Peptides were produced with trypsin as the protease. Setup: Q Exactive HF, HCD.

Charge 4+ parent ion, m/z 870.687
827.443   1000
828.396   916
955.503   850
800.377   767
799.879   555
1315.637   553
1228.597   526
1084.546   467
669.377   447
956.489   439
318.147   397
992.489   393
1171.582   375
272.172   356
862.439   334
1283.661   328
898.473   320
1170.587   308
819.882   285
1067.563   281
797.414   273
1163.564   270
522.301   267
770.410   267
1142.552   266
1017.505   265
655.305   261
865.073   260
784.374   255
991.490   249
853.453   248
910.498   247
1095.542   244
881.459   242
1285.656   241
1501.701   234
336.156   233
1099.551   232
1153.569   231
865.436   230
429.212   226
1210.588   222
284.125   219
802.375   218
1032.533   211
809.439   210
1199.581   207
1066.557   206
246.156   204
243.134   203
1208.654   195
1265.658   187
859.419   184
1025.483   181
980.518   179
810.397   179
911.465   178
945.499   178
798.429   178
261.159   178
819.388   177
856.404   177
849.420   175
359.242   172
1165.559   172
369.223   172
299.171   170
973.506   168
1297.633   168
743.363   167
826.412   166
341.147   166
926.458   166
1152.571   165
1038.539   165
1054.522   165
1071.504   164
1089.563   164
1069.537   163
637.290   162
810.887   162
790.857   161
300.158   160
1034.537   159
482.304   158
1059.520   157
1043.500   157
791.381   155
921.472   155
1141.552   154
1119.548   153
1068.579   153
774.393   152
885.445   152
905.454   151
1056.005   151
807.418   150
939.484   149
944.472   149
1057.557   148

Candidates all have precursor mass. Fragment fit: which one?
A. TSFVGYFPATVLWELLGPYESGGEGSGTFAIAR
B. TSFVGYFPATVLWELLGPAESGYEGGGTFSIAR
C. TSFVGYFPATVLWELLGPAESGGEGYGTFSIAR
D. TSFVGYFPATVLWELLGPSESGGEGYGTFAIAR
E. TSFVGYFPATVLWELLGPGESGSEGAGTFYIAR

Answer: E

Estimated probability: 99%
Labelled peaks:
243.13 int EL
246.16 y2
284.13 int PGE
318.15 b3-H2O
336.16 b3
341.15 int GPGE
359.24 y3
429.21 int LWE
522.30 y4
637.29 b6-H2O
655.31 b6
669.38 y5
770.41 y6
784.37 b7-H2O
790.86 y16-H2O++
799.88 y16++
800.38 y16++ iso1
802.38 b7
809.44 y7-H2O
819.39 y17-H2O++
819.88 y17-NH3++
827.44 y7
828.40 y17++
881.46 y8-NH3
898.47 y8
955.50 y9
1071.50 b10
1084.55 y10
1152.57 b11-H2O
1153.57 y11-H2O
1170.59 b11
1171.58 y11
1210.59 y12-H2O
1228.60 y12
1265.66 b12-H2O
1283.66 b12
1297.63 y13-H2O
1315.64 y13
1501.70 y15